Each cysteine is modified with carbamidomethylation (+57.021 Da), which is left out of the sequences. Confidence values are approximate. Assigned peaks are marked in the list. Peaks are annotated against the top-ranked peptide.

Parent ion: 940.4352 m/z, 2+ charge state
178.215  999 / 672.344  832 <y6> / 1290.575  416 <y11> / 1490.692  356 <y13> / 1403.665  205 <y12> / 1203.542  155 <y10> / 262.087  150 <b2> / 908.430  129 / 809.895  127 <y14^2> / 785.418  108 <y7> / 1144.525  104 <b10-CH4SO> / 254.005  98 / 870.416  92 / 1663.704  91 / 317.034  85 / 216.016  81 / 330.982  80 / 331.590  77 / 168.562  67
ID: NM[Oxidation]KSISCEEIPGQQSR
Confidence: 90%
Modified residues: oxidation on M2
Chemical formula: C74H126N24O29S2
Mass error: -0.3 ppm
Explained intensity: 58%
Bond coverage: 7 of 15
Precursor neutral mass: 1878.856 Da

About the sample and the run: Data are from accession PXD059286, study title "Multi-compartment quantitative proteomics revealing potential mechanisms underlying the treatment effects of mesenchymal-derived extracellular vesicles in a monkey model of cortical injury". Biological source: Macaca mulatta. Conditions of this sample: material: depleted plasma; health: cortical injury of primary motor cortex; time: 14 days after injury (before second infusion). Protease: trypsin. Instrument used: Orbitrap Fusion Lumos. Fragmentation used: HCD.